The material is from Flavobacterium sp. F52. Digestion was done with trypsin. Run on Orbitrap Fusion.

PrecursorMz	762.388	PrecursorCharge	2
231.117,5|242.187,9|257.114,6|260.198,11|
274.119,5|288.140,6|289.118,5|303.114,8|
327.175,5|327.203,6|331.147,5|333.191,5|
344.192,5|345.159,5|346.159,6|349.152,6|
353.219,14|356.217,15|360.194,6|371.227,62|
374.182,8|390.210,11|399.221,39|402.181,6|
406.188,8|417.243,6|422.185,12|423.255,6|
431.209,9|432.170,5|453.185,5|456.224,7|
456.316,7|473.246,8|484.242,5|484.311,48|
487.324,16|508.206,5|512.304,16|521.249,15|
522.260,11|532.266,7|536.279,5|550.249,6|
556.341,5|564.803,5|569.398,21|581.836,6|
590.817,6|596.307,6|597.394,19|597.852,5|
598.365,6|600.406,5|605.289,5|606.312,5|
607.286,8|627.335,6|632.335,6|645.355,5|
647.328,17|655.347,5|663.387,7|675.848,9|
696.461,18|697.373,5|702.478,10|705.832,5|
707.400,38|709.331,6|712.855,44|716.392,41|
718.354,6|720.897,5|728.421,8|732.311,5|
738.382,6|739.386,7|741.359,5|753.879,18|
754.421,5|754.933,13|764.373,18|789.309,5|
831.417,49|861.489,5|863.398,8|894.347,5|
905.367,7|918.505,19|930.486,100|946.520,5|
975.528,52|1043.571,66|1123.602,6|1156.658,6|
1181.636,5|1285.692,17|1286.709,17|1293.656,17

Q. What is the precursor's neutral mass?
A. From (m/z − 1.00728) × 2 we get 1522.761 Da.

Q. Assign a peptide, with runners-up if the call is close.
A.
1) VMGGGFGGC[+57.0215]TINLIK (prob. 99%)

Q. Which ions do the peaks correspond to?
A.
231.117 b2
242.187 y2-H2O
260.198 y2
288.140 b3
345.159 b4
402.181 b5
487.324 y4
600.406 y5
647.328 y13++
712.855 y14++
753.879 precursor-NH3++
861.489 y7
918.505 y8
975.528 y9
1293.656 y13

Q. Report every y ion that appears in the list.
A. y2, y4, y5, y7, y8, y9, y13 and y14.

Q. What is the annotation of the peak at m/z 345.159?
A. The peak at m/z 345.159 is b4: the first 4 residues (VMGG), charge 1+.